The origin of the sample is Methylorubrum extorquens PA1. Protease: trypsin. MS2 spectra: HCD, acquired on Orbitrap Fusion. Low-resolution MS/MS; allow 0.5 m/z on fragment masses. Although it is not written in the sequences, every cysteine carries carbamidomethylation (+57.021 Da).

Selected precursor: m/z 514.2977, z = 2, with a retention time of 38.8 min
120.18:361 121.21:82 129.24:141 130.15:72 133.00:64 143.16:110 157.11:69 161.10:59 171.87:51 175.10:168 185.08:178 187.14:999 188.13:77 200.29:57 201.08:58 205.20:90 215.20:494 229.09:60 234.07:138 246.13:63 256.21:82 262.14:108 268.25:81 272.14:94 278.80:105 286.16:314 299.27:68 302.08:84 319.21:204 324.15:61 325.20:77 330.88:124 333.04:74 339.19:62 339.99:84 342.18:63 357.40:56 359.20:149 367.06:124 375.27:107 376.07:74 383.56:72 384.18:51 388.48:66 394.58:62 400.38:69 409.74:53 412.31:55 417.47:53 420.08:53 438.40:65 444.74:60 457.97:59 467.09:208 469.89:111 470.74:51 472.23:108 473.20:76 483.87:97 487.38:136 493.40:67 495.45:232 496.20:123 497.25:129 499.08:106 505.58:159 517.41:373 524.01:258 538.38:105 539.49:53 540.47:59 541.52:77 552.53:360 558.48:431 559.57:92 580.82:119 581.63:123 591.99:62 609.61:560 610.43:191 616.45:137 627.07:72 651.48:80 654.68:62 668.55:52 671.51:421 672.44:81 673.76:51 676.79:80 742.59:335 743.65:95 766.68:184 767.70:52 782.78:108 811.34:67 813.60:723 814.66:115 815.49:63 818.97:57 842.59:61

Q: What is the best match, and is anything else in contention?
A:
- TLAALAQSPR [99%]

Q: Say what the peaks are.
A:
y1 175.10
y2 272.14
y3 359.20
y4 487.38
y5 558.48
y6 671.51
y7 742.59
y8 813.60
b2 215.20
b3 286.16
b4 357.40
y5-H2O 540.47
b3-H2O 268.25
b7-H2O 651.48
a2 187.14
parent-H2O++ 505.58
y5 iso1 559.57
y6 iso1 672.44
y7 iso1 743.65
y8 iso1 814.66

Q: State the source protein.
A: Bifunctional enzyme IspD/IspF (ispDF, A0AAX3WBI1), residues 51 to 60.

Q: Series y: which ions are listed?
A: y1, y2, y3, y4, y5, y6, y7 and y8.

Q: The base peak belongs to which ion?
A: What appears at m/z 187.14 is a2, namely the first 2 residues (TL), charge 1+, minus CO.

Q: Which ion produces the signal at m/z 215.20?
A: m/z 215.20 = b2; the first 2 residues (TL), charge 1+.